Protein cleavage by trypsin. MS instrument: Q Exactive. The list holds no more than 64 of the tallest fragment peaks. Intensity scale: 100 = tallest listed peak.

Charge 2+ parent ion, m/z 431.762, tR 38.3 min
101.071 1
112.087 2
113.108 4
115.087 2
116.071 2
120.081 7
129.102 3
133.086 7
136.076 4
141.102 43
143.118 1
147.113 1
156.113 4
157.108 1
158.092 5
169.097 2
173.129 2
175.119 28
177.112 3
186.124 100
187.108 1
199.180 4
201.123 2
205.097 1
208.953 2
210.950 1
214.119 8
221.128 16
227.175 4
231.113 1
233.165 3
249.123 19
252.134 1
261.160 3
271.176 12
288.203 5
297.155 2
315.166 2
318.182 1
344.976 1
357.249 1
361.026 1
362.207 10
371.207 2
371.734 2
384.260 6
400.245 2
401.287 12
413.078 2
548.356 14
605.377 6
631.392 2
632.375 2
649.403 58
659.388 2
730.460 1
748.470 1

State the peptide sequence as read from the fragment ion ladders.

The neutral mass of the precursor (m/z 431.762, 2+) is 861.509 Da.

The y ions, taken from the C-terminus, build up from water plus a proton (19.018):
y1 175.119: +156.101 = R
y2 288.203: +113.084 = L/I
y3 401.287: +113.084 = L/I
y4 548.356: +147.069 = F
y5 649.403: +101.047 = T
y6 748.470: +99.067 = V
From the last y ion to the intact peptide (MH+): 114.05 = N

b series, N-terminal residue first, counted from a proton (1.007):
b2 214.119: +213.112 = tentatively G + R, or N + V, order unknown
b3 315.166: +101.047 = T

It matches NVTFILR, which is 861.507 Da by calculation. The mass differences alone cannot distinguish L from I.

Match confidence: confident, 99%
Peaks accounted for:
175.119: y1
288.203: y2
401.287: y3
548.356: y4
649.403: y5
748.470: y6
214.119: b2
315.166: b3
157.108: y1-H2O
158.092: y1-NH3
271.176: y2-NH3
384.260: y3-NH3
631.392: y5-H2O
632.375: y5-NH3
730.460: y6-H2O
297.155: b3-H2O
186.124: a2
173.129: internal-VT-CO
199.180: internal-IL-CO
201.123: internal-VT
221.128: internal-TF-CO
227.175: internal-IL
231.113: internal-TF-H2O
233.165: internal-FI-CO
249.123: internal-TF
261.160: internal-FI
362.207: internal-TFI
112.087: immonium R-NH3
120.081: immonium F